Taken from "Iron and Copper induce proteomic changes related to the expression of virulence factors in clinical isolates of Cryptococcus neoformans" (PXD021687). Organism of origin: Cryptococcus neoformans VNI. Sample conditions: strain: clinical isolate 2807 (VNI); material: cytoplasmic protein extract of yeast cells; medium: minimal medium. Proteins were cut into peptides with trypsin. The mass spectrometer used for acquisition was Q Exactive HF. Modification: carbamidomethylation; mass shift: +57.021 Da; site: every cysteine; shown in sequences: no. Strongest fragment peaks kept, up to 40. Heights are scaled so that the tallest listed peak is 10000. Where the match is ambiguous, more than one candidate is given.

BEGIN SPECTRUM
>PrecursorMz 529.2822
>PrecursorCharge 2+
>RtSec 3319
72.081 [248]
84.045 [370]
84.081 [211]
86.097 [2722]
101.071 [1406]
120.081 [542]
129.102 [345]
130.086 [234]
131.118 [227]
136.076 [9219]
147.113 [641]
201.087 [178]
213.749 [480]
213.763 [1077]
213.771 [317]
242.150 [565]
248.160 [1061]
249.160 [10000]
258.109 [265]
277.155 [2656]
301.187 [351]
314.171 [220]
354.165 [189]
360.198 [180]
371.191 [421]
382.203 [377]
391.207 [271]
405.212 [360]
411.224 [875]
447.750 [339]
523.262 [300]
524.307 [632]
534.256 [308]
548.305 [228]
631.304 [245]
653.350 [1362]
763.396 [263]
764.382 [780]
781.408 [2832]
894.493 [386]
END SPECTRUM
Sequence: YLQELYTK - near certain, 99%
Mods: none
Matched intensity: 89%
Backbone bonds with an ion: 7 of 7
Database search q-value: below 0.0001
Protein: Ribosomal protein L15 (CNAG_01486, J9VTA9)
Residues: 6-13
Measured neutral mass: 1056.550 Da
Peak annotations: E-H2O immonium = 84.045; K-NH3 immonium = 84.081; L/I immonium = 86.097; Q immonium = 101.071; y1-H2O = 129.102; y1-NH3 = 130.086; Y immonium = 136.076; y1 = 147.113; internal LQ = 242.150; y2 = 248.160; a2 = 249.160; internal QE = 258.109; b2 = 277.155; internal LQE = 371.191; y6-H2O++ = 382.203; y6++ = 391.207; b3 = 405.212; y3 = 411.224; y7++ = 447.750; y4 = 524.307; b4 = 534.256; y5 = 653.350; y6-H2O = 763.396; y6-NH3 = 764.382; y6 = 781.408; y7 = 894.493